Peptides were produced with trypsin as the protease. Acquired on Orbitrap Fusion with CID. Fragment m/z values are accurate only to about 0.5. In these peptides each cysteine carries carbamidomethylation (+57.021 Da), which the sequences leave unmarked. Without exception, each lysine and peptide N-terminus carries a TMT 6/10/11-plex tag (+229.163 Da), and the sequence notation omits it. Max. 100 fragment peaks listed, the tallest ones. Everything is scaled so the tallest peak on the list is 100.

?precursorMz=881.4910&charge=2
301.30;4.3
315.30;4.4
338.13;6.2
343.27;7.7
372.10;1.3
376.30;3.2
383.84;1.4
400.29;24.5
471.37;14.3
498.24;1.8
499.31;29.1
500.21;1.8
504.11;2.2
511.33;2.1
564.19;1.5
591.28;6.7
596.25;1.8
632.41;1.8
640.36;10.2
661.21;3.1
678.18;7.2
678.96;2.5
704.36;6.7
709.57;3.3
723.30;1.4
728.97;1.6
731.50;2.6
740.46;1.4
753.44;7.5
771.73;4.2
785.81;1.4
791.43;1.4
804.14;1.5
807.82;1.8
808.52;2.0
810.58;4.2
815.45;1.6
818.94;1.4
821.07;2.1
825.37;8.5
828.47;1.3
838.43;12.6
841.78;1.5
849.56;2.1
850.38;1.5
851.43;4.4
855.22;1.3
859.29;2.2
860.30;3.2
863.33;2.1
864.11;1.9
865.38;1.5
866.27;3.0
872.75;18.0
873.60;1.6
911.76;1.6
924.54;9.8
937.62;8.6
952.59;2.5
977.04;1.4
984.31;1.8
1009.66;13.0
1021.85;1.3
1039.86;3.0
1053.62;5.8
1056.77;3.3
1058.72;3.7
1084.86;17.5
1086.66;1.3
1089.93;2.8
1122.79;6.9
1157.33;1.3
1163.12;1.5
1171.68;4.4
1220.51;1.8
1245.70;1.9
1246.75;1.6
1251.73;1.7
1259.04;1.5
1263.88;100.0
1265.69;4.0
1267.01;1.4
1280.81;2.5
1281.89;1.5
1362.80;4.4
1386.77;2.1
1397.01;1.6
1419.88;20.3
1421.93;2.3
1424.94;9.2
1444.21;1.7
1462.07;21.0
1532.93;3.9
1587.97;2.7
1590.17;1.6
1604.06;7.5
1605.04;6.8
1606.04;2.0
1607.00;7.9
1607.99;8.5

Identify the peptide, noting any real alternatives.
IGVPLEVFPNEYR - 99%

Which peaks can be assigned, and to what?
315.30 a1 | 338.13 y2 | 343.27 b1 | 400.29 b2 | 471.37 a3 | 499.31 b3 | 500.21 b3 isotope | 678.18 y5 | 709.57 b5 | 810.58 a6 | 825.37 y6 | 838.43 b6 | 872.75 precursor-H2O++ | 924.54 y7 | 937.62 b7 | 1053.62 y8 | 1056.77 a8 | 1084.86 b8 | 1263.88 y10 | 1362.80 y11 | 1419.88 y12 | 1424.94 b11 | 1587.97 b12

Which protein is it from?
NAD(P) transhydrogenase, mitochondrial (PAPYR_8461, B0F474), residues 537 to 549.

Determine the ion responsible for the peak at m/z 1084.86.
m/z 1084.86 is assigned as b8, that is, the first 8 residues (IGVPLEVF), charge 1+.

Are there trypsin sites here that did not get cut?
No missed sites.

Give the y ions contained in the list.
y2, y5, y6, y7, y8, y10, y11 and y12.